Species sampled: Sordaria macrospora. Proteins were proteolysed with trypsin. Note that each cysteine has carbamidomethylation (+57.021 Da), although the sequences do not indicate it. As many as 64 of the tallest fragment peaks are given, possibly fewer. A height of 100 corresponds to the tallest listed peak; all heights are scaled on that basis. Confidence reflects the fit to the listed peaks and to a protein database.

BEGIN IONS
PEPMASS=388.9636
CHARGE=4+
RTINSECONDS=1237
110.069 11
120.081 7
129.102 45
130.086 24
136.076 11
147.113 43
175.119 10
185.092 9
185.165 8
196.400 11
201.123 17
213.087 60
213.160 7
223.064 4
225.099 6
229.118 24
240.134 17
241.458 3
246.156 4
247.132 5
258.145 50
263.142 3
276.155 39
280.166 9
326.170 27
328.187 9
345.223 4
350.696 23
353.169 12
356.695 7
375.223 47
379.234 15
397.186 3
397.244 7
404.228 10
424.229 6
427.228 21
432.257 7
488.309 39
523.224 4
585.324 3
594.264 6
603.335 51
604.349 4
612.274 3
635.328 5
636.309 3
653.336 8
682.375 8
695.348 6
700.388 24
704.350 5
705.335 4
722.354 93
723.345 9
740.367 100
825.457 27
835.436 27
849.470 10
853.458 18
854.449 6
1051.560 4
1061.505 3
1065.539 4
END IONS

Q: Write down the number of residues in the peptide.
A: Number of residues: 15.

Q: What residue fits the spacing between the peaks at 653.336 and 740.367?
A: Between the peaks lies a gap of 87.031, matching serine (S), for which the residue mass is 87.032.

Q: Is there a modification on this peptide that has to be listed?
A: No reportable modification.

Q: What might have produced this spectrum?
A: KASHTAGSLPDLVEK (confidence 0.99)

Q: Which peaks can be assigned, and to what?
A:
110.069	imm(H)
129.102	y_1-H2O
130.086	y_1-NH3
147.113	y_1
185.092	int PD-CO
185.165	int LV-CO
201.123	int SL
213.087	int PD
213.160	int LV
225.099	int SH
229.118	int DL
258.145	y_2-H2O
263.142	b_5²⁺
276.155	y_2
326.170	int LPD
328.187	int DLV
350.696	y_6²⁺
375.223	y_3
397.186	int ASHT
424.229	b_4
427.228	b_9²⁺
488.309	y_4
585.324	y_5-H2O
603.335	y_5
635.328	b_7-H2O
636.309	b_7-NH3
653.336	b_7
682.375	y_6-H2O
695.348	b_14-NH3²⁺
700.388	y_6
722.354	b_8-H2O
723.345	b_8-NH3
740.367	b_8
825.457	a_9
835.436	b_9-H2O
853.458	b_9
1065.539	b_11

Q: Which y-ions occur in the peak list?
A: y1, y2, y3, y4, y5 and y6.

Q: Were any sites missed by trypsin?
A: Yes: after K1 (1 in all).

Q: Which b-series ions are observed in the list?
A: b4, b5, b7, b8, b9 and b11.

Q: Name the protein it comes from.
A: Pathogen-related protein (SMACR_04517, A0A8S8ZL41), residues 63 to 77.